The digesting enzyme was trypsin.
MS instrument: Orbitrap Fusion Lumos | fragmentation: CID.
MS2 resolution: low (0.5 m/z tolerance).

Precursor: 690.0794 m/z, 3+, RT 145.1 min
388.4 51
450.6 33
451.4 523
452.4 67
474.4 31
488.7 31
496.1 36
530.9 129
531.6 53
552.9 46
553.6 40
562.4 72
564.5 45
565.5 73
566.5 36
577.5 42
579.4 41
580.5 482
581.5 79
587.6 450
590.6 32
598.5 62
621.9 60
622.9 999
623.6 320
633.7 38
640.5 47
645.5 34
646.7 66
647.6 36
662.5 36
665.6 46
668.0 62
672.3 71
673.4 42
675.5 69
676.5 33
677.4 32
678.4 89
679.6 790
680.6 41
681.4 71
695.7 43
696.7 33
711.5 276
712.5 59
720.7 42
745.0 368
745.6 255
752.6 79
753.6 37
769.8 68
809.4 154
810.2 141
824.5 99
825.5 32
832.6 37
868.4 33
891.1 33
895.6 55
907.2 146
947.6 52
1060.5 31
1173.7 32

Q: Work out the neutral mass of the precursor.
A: In daltons, 2067.216, from (m/z − 1.00728) × 3.

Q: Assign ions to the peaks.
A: y1 = 451.4; y1 M+1 = 452.4; b7(2+) = 530.9; y2-H2O = 562.4; y2 = 580.5; y2 M+1 = 581.5; b8(2+) = 587.6; b9(2+) = 622.9; b10(2+) = 679.6; y3 = 711.5; y3 M+1 = 712.5; b11(2+) = 745.0; b12(2+) = 809.4; y4 = 824.5; y4 M+1 = 825.5; b5 = 832.6; y5 = 895.6; b6 = 947.6; b8 = 1173.7

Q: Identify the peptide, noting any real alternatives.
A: (+304.21)-LLTEADLIALMEK(+304.21) (confidence 99%)

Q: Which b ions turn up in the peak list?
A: b5, b6, b7, b8, b9, b10, b11 and b12.

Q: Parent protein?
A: DNA topoisomerase 3-alpha (TOP3A, Q13472), residues 517 to 529.